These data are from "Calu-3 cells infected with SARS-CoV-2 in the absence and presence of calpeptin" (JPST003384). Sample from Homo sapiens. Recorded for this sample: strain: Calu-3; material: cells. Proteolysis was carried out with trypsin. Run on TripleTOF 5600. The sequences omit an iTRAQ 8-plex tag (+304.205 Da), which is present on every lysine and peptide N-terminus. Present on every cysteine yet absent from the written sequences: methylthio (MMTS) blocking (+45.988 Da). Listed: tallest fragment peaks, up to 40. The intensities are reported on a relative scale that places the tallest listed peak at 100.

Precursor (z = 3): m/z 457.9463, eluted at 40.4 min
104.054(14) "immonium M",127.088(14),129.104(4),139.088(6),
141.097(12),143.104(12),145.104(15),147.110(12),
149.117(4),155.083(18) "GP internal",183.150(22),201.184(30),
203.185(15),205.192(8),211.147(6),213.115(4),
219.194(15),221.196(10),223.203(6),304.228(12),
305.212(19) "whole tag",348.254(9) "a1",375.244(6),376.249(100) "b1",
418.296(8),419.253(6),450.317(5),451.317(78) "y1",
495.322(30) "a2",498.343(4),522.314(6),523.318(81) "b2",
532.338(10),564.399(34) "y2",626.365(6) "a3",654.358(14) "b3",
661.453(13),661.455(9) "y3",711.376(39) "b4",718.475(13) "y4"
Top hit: AFMGPLK (confident, 99%)
Formula: C50[13C]14H106N14[15N]2O14S | Monoisotopic mass: 1370.8206 Da | Intensity explained: 64% | Cleavages seen: 6 of 6 | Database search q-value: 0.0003 | Source protein: Large ribosomal subunit protein uL3 (RPL3, P39023) | Residues: 387-393 | Organism: Homo sapiens